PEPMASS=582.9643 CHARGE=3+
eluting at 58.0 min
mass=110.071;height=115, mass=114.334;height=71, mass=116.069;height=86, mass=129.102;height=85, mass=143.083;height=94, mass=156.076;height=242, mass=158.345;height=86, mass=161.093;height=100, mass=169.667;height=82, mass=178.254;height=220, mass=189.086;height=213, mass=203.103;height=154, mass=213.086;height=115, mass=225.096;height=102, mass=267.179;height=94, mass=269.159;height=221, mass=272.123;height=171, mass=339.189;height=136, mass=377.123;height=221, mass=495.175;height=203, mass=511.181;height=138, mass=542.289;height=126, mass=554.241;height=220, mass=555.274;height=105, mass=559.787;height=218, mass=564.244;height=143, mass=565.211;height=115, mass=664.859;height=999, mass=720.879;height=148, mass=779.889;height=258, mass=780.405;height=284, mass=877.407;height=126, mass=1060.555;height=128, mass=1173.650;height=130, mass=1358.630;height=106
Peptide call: STTEPIQLNNKHDLH, probability 0.90
Formula: C74H119N23O26
Theoretical neutral mass: 1745.8697 Da
Matched intensity: 44%
Bonds covered: 5 of 14
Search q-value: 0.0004
Measured neutral mass: 1745.871 Da
Cleavage: one end was not made by the enzyme
Order not shown by the fragments: S1-T2, T3-E4, P5-I6, Q7-D13
Assigned peaks:
| m/z | ion |
|---|---|
| 156.076 | y1 |
| 269.159 | y2 |
| 559.787 | y9++ |
| 664.859 | y11++ |
| 779.889 | y13++ |
| 189.086 | b2 |
| 272.123 | b3-H2O |
| 161.093 | a2 |
| 203.103 | internal-TT |
| 110.071 | Imm-H |

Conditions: Sample details: organism: Saccharomyces cerevisiae. Digestion: trypsin. The technique used to fragment the peptides was HCD.